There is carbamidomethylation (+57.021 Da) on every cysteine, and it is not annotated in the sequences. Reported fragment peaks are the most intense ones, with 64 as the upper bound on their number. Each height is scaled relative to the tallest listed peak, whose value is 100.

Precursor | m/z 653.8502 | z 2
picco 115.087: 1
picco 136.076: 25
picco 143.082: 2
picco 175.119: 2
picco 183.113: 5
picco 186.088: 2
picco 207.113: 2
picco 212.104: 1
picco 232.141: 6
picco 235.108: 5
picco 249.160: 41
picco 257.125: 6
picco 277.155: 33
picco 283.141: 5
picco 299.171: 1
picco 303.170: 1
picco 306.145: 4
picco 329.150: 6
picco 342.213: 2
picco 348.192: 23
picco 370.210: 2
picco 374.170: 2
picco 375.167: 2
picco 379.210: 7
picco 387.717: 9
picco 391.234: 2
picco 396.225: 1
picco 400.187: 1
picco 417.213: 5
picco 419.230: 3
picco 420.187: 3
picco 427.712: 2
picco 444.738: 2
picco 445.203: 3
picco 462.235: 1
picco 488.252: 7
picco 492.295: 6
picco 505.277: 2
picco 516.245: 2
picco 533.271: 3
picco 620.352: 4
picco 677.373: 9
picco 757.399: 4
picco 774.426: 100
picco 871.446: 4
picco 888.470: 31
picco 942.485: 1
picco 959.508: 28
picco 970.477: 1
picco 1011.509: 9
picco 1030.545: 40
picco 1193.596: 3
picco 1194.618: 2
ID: LYAANPGQLFGR
ID confidence: 0.99
Elemental formula: C60H91N17O16
Theoretical neutral mass: 1305.6830 Da
Precursor error: +2.2 ppm
Intensity explained: 89%
Cleavages seen: 10 of 11
Protein's organism: Homo sapiens
Observed mass: 1305.686 Da
Order not shown by the fragments: L1-Y2
Ions assigned:
picco 115.087: 1 [internal AA-CO]
picco 136.076: 25 [imm. Y]
picco 143.082: 2 [internal AA]
picco 175.119: 2 [y1]
picco 183.113: 5 [?]
picco 186.088: 2 [internal AN]
picco 207.113: 2 [internal YA-CO]
picco 212.104: 1 [internal NP]
picco 232.141: 6 [y2]
picco 235.108: 5 [internal YA]
picco 249.160: 41 [a2]
picco 257.125: 6 [internal AAN]
picco 277.155: 33 [b2]
picco 283.141: 5 [internal ANP]
picco 299.171: 1 [internal GQL]
picco 303.170: 1 [?]
picco 306.145: 4 [internal YAA]
picco 329.150: 6 [?]
picco 342.213: 2 [?]
picco 348.192: 23 [b3]
picco 370.210: 2 [?]
picco 374.170: 2 [?]
picco 375.167: 2 [?]
picco 379.210: 7 [y3]
picco 387.717: 9 [y7²⁺]
picco 391.234: 2 [a4]
picco 396.225: 1 [internal PGQL]
picco 400.187: 1 [?]
picco 417.213: 5 [?]
picco 419.230: 3 [b4]
picco 420.187: 3 [internal YAAN]
picco 427.712: 2 [?]
picco 444.738: 2 [y8²⁺]
picco 445.203: 3 [?]
picco 462.235: 1 [?]
picco 488.252: 7 [?]
picco 492.295: 6 [y4]
picco 505.277: 2 [a5]
picco 516.245: 2 [b5-NH3]
picco 533.271: 3 [b5]
picco 620.352: 4 [y5]
picco 677.373: 9 [y6]
picco 757.399: 4 [y7-NH3]
picco 774.426: 100 [y7]
picco 871.446: 4 [y8-NH3]
picco 888.470: 31 [y8]
picco 942.485: 1 [y9-NH3]
picco 959.508: 28 [y9]
picco 970.477: 1 [?]
picco 1011.509: 9 [?]
picco 1030.545: 40 [y10]
picco 1193.596: 3 [?]
picco 1194.618: 2 [?]

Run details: The origin of the sample is Homo sapiens. Fragmentation: HCD.